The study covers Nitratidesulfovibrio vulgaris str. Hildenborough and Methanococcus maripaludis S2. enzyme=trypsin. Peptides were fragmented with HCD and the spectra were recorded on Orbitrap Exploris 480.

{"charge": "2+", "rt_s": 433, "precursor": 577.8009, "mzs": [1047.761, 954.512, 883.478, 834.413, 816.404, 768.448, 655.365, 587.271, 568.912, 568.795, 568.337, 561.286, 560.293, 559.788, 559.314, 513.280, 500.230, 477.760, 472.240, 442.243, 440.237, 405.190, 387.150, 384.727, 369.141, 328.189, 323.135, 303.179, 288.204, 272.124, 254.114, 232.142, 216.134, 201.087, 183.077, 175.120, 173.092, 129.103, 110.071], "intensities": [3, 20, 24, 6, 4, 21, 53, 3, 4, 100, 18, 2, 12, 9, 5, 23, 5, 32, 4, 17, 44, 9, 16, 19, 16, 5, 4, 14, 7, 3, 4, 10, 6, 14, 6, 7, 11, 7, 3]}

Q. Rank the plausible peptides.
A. EAADLSKHAGR (almost certain, 99%)

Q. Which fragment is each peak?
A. y1 175.120, y2 232.142, y3 303.179, y4 440.237, y5 568.337, y6 655.365, y6 2+ 328.189, y7 768.448, y7 2+ 384.727, y8 883.478, y8 2+ 442.243, y9 954.512, y9 2+ 477.760, y10 2+ 513.280, b2 201.087, b3 272.124, b4 387.150, b5 500.230, b6 587.271, b2-H2O 183.077, b3-H2O 254.114, b4-H2O 369.141, b8-H2O 834.413, a2 173.092, a5 472.240, p-H2O 2+ 568.795, int. SK 216.134, H immonium 110.071

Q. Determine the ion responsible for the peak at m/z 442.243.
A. Identity of m/z 442.243: y8 2+ - the last 8 residues (DLSKHAGR), charge 2+.